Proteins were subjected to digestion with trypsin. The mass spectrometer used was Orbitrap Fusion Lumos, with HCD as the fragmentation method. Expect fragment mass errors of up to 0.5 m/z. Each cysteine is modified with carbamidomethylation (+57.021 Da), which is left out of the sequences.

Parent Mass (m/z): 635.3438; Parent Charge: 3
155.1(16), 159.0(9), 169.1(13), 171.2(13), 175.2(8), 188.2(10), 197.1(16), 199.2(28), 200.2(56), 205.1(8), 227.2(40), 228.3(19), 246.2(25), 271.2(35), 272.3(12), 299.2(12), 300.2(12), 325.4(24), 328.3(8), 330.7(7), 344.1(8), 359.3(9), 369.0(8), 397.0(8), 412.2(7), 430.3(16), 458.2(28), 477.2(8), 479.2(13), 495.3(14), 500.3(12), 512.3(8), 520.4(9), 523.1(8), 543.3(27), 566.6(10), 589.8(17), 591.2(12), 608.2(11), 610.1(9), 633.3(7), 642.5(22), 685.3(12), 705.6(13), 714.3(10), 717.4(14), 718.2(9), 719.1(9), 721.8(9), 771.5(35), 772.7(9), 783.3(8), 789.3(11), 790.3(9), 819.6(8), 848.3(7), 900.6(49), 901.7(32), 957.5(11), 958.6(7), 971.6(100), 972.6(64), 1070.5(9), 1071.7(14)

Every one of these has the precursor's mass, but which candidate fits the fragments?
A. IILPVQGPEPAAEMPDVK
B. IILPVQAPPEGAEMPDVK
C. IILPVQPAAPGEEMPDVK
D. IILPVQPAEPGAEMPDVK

Which one? A, IILPVQGPEPAAEMPDVK. Matching b and y ions: 14 for A, 9 for B, 8 for C and 9 for D.

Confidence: 99%
Peak labels: b2 227.2, y4 458.2, a2 199.2, y2 246.2, y9^2 479.2, y13^2 685.3, y9 957.5, y7 789.3, b15^2 772.7, y15^2 783.3, y3-NH3 344.1, b10^2 523.1, y9 M+1 958.6